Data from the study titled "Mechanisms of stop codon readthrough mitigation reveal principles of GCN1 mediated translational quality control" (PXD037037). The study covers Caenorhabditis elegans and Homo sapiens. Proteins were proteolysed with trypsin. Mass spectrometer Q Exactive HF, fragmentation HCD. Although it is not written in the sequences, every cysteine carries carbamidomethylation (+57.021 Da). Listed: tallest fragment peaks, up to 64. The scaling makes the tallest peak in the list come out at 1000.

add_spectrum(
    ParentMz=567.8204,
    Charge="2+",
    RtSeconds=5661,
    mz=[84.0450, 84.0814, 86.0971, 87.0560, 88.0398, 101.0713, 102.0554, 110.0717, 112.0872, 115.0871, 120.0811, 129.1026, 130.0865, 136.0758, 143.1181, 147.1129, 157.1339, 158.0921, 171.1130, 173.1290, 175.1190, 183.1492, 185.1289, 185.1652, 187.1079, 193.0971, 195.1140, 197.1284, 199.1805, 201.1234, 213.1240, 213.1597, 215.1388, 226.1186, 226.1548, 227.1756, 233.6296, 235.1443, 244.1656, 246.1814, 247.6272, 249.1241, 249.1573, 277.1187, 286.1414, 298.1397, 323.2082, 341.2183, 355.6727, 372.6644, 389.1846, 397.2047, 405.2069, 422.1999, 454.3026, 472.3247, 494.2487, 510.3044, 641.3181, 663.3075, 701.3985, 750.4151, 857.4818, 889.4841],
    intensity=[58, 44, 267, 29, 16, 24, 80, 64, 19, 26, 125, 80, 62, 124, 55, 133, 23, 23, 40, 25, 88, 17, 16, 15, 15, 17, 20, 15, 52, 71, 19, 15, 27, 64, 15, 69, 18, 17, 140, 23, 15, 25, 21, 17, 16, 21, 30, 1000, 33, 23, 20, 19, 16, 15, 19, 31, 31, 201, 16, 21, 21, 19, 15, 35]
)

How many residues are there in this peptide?
Length: 9 residues.

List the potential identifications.
DIRYDLLAR
Certainty: very likely, 95%
Other candidates: none in contention

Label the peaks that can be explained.
86.10 (immonium L/I) | 88.04 (a1) | 112.09 (immonium R-NH3) | 136.08 (immonium Y) | 158.09 (y1-NH3) | 175.12 (y1) | 201.12 (a2) | 472.32 (y4) | 510.30 (y8²⁺) | 663.31 (b5) | 750.42 (y6) | 889.48 (b7)

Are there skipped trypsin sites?
n = 1; after R3.

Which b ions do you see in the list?
b5 and b7.

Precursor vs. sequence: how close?
The calculated m/z is 567.8169, so the error is +6.1 ppm.

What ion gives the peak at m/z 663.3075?
The peak at m/z 663.3075 comes from b5, that is, the first 5 residues (DIRYD), charge 1+.